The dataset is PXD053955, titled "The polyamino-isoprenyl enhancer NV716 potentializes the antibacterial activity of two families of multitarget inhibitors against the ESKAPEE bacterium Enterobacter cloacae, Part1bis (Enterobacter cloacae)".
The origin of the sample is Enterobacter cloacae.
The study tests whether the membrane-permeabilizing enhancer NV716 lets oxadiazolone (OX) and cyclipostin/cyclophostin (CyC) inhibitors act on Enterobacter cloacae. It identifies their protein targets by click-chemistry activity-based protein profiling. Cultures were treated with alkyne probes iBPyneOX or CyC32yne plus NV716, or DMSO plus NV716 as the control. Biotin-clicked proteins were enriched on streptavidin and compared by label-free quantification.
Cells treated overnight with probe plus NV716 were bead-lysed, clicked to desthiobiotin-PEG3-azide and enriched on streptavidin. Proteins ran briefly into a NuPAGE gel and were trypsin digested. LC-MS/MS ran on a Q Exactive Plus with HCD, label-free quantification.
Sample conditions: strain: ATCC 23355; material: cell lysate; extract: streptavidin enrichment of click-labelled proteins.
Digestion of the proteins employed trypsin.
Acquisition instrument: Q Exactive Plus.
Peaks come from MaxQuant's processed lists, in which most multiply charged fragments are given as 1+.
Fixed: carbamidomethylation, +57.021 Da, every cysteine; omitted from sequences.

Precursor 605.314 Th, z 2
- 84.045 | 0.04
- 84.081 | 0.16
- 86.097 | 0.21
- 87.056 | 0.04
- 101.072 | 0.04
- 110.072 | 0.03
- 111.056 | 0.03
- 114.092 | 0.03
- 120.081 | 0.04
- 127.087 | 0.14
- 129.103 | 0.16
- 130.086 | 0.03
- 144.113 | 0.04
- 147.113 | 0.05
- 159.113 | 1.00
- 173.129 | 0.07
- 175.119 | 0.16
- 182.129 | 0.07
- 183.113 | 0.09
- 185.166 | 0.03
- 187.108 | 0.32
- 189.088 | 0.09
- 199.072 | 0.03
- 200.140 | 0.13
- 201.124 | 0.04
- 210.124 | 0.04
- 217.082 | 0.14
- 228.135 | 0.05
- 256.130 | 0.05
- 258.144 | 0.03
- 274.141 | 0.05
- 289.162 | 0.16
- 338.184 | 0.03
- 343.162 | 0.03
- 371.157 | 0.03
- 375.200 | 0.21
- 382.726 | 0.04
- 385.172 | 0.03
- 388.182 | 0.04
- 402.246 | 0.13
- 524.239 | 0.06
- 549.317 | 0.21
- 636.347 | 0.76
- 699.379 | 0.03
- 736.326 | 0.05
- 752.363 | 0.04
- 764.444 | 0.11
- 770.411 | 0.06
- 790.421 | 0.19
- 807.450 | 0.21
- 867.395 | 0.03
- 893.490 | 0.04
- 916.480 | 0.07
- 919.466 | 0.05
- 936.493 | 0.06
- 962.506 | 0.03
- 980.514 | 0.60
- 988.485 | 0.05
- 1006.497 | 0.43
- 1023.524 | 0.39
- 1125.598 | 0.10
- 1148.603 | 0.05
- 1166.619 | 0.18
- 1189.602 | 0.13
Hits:
1) SVSEK(carb)SFINR, probability 0.90
Elemental formula: C51H84N16O18
Explained intensity: 62%
Bond coverage: 8 of 9
From protein: Putative 4-hydroxy-4-methyl-2-oxoglutarate aldolase (HWQ14_06315, A0A7H8UD24)
Residues: 2-11
Measured neutral mass: 1208.613 Da
Stretches of unproven order: S1-V2
Explained peaks: 159.113 is a2 | 636.347 is y5 | 1006.497 is y8-NH3 | 1023.524 is y8 | 187.108 is b2 | 807.450 is y6 | 86.097 is L/I immonium | 549.317 is y4 | 790.421 is y6-NH3 | 289.162 is y2 | 175.119 is y1 | 217.082 is SE internal | 402.246 is y3 | 200.140 is IN-CO internal | 189.088 is SE-CO internal | 936.493 is y7 | 274.141 is b3 | 919.466 is y7-NH3 | 228.135 is IN internal | 256.130 is b3-H2O | 87.056 is N immonium | 388.182 is SEK(carb) internal | 84.045 is E-H2O immonium | 120.081 is F immonium | 199.072 is SE-H2O internal | 385.172 is b4-H2O